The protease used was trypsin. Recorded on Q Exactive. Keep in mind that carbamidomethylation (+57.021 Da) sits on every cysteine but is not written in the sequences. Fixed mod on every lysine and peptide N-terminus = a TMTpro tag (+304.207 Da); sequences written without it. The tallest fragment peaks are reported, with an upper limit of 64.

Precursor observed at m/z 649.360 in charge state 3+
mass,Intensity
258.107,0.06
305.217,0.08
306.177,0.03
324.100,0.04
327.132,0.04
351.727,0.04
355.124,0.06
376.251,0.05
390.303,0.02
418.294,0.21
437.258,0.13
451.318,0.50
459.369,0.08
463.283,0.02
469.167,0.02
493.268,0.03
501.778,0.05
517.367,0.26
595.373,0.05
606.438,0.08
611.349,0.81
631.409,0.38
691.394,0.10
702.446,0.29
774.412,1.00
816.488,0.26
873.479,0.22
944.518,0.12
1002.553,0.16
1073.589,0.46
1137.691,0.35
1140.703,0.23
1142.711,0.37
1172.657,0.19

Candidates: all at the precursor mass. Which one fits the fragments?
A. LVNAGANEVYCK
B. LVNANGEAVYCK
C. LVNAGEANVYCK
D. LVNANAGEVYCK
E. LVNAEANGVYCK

Answer B: LVNANGEAVYCK.

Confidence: 99%
What each peak is: 451.318 y1; 611.349 y2; 306.177 y2++; 774.412 y3; 873.479 y4; 944.518 y5; 418.294 b1; 517.367 b2; 631.409 b3; 702.446 b4; 816.488 b5; 1002.553 b7; 1073.589 b8; 1172.657 b9; 390.303 a1; 258.107 GEA internal; 324.100 YC internal; 305.217 whole tag